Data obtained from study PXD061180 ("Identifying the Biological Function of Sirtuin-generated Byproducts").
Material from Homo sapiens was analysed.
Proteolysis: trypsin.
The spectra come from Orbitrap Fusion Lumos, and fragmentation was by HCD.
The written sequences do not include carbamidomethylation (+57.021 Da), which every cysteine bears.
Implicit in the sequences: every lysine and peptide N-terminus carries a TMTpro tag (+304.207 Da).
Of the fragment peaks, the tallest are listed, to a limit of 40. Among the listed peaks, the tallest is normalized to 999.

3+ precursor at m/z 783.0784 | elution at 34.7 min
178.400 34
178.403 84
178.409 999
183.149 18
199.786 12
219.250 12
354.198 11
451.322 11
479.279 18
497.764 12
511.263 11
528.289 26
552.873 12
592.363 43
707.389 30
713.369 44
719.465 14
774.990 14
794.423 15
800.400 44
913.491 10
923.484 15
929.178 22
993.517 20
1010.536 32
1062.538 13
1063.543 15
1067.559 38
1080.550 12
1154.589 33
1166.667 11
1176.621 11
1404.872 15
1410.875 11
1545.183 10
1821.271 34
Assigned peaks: {"b_2": 479.28, "y_6-NH3": 511.26, "y_6": 528.29, "b_3": 592.36, "b_4": 707.39, "y_9": 713.37, "b_5": 794.42, "y_10": 800.40, "y_11": 913.49, "b_7": 993.52, "y_12": 1010.54, "b_8-H2O": 1062.54, "b_8-H2O isotope": 1063.54, "y_13": 1067.56, "b_8": 1080.55, "y_14": 1154.59}
What it could be:
1. SSIDSQASLSGPLSGGAPGAGAR	very strong, 99%
Formula: C91[13C]7H164N28[15N]2O36; Calculated monoisotopic mass: 2346.2100 Da; Cleavages seen: 13 of 22; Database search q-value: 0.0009; Protein: Coiled-coil domain-containing protein 85C (CCDC85C, A6NKD9); Position in protein: 178-200; Observed mass: 2346.213 Da; Stretches of unproven order: S1-S2, Q6-A7, G15-A17, P18-R23